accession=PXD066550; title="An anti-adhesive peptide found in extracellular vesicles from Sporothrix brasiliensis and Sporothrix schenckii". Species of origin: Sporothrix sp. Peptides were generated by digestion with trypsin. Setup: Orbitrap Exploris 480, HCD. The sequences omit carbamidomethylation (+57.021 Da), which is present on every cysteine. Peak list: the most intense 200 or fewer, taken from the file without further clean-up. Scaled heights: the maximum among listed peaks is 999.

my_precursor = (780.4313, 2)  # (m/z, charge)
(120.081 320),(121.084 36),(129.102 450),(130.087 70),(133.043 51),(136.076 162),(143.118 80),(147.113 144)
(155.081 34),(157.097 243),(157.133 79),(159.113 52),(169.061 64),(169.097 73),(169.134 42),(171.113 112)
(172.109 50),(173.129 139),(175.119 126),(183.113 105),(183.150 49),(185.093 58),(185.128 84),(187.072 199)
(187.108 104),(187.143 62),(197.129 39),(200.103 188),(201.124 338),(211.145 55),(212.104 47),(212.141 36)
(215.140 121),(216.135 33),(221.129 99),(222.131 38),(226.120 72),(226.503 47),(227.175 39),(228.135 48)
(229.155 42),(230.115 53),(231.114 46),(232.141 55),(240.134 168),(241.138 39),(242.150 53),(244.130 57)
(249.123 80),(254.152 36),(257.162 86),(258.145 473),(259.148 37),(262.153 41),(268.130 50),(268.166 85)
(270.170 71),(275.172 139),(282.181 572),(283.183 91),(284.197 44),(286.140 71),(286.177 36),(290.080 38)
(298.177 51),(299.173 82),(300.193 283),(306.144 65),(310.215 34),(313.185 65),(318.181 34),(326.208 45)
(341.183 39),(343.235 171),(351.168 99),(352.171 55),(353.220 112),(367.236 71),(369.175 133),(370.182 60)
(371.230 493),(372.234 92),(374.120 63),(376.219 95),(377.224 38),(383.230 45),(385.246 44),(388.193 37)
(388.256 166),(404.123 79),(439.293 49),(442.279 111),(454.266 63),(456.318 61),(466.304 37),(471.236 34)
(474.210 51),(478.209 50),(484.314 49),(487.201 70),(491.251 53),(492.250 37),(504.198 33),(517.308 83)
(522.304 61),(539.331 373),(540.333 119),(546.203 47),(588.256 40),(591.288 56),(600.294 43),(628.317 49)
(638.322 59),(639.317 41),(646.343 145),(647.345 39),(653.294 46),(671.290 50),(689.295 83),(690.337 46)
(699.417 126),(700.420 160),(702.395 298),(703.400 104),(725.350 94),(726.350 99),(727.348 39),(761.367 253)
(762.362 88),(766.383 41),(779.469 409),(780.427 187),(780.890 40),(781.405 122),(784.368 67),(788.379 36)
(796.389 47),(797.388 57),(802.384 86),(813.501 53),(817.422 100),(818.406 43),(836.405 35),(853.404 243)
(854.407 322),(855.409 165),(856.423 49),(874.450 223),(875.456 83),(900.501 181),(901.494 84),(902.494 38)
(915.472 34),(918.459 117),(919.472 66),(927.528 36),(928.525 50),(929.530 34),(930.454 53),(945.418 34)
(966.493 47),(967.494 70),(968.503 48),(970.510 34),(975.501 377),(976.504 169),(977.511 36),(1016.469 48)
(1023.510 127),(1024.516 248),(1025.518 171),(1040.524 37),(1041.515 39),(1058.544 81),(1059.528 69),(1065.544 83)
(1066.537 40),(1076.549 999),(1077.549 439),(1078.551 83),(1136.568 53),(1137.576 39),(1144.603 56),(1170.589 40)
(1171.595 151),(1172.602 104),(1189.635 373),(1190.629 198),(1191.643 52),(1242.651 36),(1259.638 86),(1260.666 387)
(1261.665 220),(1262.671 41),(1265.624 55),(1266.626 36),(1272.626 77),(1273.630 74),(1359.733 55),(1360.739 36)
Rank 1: LSVAITTLDEELQK (99%)
Mods: none | Formula: C68H118N16O25 | Precursor mass error: +1.7 ppm | Explained intensity: 47% | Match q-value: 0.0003 | Stretches of unproven order: L1-S2
Assignments:
* 129.102 = y1-H2O
* 130.087 = y1-NH3
* 143.118 = int. VA-CO
* 147.113 = y1
* 157.133 = int. AI-CO
* 159.113 = int. SV-CO
* 169.097 = int. SV-H2O
* 171.113 = int. VA
* 173.129 = a2
* 183.113 = b2-H2O
* 185.128 = int. AI
* 187.108 = int. SV
* 187.143 = int. IT-CO
* 197.129 = int. IT-H2O
* 201.124 = b2
* 215.140 = int. IT
* 242.150 = int. LQ
* 257.162 = y2-H2O
* 258.145 = y2-NH3
* 259.148 = y2-NH3 iso1
* 268.166 = int. AIT-H2O
* 275.172 = y2
* 282.181 = b3-H2O
* 283.183 = b3-H2O iso1
* 284.197 = int. VAI
* 286.177 = int. AIT
* 300.193 = b3
* 343.235 = a4
* 353.220 = b4-H2O
* 371.230 = b4
* 372.234 = b4 iso1
* 374.120 = int. DEE
* 385.246 = int. VAIT
* 388.256 = y3
* 456.318 = a5
* 466.304 = b5-H2O
* 484.314 = b5
* 487.201 = int. LDEE
* 646.343 = y5
* 647.345 = y5 iso1
* 761.367 = y6
* 780.427 = parent 2+
* 874.450 = y7
* 875.456 = y7 iso1
* 975.501 = y8
* 976.504 = y8 iso1
* 977.511 = y8 iso2
* 1058.544 = y9-H2O
* 1059.528 = y9-NH3
* 1076.549 = y9
* 1077.549 = y9 iso1
* 1078.551 = y9 iso2
* 1189.635 = y10
* 1190.629 = y10 iso1
* 1191.643 = y10 iso2
* 1242.651 = y11-H2O
* 1260.666 = y11
* 1261.665 = y11 iso1
* 1262.671 = y11 iso2
* 1359.733 = y12
* 1360.739 = y12 iso1
Another precursor seems to contribute: EGVTFGIGASFDTQK, 2+, precursor 778.88. Ions: b2 187.072, b3 286.140, y3 376.219, y4 491.251, y6 725.350, y7 796.389, y8 853.404, y9 966.493, y10 1023.510